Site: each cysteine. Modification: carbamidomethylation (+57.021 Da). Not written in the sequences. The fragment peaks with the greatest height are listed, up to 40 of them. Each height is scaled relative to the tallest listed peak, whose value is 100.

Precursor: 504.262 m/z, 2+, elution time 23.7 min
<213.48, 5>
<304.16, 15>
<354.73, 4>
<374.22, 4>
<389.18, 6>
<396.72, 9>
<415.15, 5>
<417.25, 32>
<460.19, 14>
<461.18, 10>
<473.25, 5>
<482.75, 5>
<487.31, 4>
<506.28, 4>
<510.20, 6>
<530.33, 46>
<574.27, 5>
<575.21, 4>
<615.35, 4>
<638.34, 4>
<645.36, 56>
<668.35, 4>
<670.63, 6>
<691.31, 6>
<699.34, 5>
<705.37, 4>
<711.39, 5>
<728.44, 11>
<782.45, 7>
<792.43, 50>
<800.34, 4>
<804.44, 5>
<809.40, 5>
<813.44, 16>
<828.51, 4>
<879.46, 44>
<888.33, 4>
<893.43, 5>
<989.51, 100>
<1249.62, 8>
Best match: QSFDLIER
Conf.: very strong, 99%
Modified residues: none; Formula: C44H70N12O15; Calculated mass: 1006.5084 Da; Neutral mass: 1006.509 Da
Interpreted peaks: 304.16: y2+; 417.25: y3+; 530.33: y4+; 645.36: y5+; 792.43: y6+; 396.72: y6++; 879.46: y7+; 460.19: b4-H2O+

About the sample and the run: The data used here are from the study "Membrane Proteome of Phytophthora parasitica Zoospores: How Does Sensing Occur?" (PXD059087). organism=Phytophthora nicotianae. Sample details: material: zoospore flagella membrane fraction; time: zoospore stage; medium: V8 liquid medium, then 2% water agar for 7 days, zoospores released in water; extract: membrane-enriched (Mem-PER), SDS-PAGE gel band in-gel tryptic digest. Proteins were proteolysed with trypsin. Note that the instrument was timsTOF Pro.